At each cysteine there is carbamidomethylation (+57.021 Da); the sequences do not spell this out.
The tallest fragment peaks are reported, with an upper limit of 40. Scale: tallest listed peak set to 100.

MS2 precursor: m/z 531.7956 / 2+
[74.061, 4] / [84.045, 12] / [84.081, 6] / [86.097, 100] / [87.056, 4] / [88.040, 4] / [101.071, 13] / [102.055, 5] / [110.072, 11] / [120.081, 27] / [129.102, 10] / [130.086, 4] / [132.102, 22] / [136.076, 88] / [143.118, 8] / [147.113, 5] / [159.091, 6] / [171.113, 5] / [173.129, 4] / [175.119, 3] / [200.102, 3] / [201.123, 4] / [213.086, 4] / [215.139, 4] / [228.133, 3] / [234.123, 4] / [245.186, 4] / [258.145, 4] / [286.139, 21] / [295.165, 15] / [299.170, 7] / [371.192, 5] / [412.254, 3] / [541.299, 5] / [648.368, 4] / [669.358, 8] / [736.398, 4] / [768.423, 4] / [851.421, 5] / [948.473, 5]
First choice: VAQLEQVYI
Match confidence: 0.99
PTMs: none
Chemical formula: C49H79N11O15
Calculated monoisotopic mass: 1061.5757 Da
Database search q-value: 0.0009
Protein match: Small nuclear ribonucleoprotein Sm D3 (Snrpd3, P62320)
Residues: 55-63
Precursor neutral mass: 1061.577 Da
Residues whose order the peaks leave open: V1-A2
Fragment assignments: imm E-H2O (84.045) | imm L/I (86.097) | imm Q (101.071) | imm E (102.055) | y1 (132.102) | imm Y (136.076) | a2 (143.118) | b2 (171.113) | internal AQ (200.102) | internal QV (228.133) | y2 (295.165) | b3 (299.170) | internal QLE (371.192) | b4 (412.254) | b5 (541.299) | b6 (669.358) | b7 (768.423)

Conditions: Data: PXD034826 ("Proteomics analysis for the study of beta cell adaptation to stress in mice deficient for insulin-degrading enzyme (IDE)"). Source species: Mus musculus. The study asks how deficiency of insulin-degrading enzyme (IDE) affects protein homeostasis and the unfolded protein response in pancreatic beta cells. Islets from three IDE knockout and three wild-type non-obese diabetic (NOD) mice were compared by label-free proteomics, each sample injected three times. Conditions of this sample: strain: NOD; material: pancreatic islets. Proteins were proteolysed with trypsin. The instrument used was timsTOF. These are deconvoluted peaks, so an ion of higher charge, the precursor included, can appear at its 1+ m/z.